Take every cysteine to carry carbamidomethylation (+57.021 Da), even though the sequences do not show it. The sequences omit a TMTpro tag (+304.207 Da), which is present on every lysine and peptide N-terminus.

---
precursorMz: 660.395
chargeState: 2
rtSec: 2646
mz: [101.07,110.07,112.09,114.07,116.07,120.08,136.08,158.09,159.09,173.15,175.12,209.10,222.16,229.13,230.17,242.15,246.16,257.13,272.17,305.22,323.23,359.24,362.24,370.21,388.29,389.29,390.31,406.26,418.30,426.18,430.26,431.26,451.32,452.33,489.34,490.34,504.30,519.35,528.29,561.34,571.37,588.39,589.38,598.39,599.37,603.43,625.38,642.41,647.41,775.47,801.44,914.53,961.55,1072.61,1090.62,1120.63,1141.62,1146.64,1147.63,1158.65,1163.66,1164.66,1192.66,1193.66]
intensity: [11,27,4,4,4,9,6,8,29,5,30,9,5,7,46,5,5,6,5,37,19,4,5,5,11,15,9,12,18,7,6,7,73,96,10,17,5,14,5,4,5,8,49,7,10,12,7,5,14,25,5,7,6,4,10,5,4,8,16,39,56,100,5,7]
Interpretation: TIQQWLAR
Confidence in the match: 0.99
Alternatives: none
Mods: only the fixed ones
Chemical formula: C54[13C]7H99N15[15N]2O15
Share of listed intensity explained: 21%
Cleavages seen: 6 of 7
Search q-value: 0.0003
From protein: BMP/retinoic acid-inducible neural-specific protein 1 (Brinp1, Q920P3)
Location: 383-390
Organism: Mus musculus
Neutral mass: 1318.775 Da
Order not shown by the fragments: L6-A7
Interpreted peaks: 175.12 -> y1, 359.24 -> y3, 801.44 -> y6, 914.53 -> y7, 406.26 -> b1, 519.35 -> b2, 647.41 -> b3, 775.47 -> b4, 961.55 -> b5, 158.09 -> y1-NH3, 229.13 -> y2-NH3, 528.29 -> y4-NH3, 101.07 -> immonium Q, 112.09 -> immonium R-NH3, 159.09 -> immonium W, 305.22 -> intact tag

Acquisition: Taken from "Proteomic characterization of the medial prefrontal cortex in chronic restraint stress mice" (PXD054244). The sample under study is from Mus musculus. Recorded for this sample: material: medial prefrontal cortex. The digestion used trypsin. Instrument = Orbitrap Fusion Lumos.